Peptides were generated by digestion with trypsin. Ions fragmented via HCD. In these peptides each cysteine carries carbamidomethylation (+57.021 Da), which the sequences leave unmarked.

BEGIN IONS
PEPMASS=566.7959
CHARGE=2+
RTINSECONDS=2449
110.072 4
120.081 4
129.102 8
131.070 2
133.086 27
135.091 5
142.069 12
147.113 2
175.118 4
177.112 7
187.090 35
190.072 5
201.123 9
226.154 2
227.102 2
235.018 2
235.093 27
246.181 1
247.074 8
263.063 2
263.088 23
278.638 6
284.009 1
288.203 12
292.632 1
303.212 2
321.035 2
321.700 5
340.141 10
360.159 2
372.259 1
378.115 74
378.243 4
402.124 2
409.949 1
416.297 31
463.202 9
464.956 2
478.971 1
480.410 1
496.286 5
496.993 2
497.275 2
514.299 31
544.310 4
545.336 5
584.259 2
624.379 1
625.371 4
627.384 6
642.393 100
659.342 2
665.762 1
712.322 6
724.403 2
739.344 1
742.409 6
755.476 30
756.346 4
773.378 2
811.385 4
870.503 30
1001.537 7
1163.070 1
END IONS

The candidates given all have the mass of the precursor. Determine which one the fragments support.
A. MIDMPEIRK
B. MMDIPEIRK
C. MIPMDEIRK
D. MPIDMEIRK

MMDIPEIRK (B).

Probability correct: 0.99
What each peak is: y1 at 147.113; y2 at 303.212; y3 at 416.297; y4 at 545.336; y5 at 642.393; y5++ at 321.700; y6 at 755.476; y6++ at 378.243; y7 at 870.503; y8 at 1001.537; b2 at 263.088; b3 at 378.115; y1-H2O at 129.102; y5-H2O at 624.379; y5-NH3 at 625.371; a2 at 235.093; internal PE at 227.102; internal MD at 247.074; internal MDI at 360.159; internal PEIR at 496.286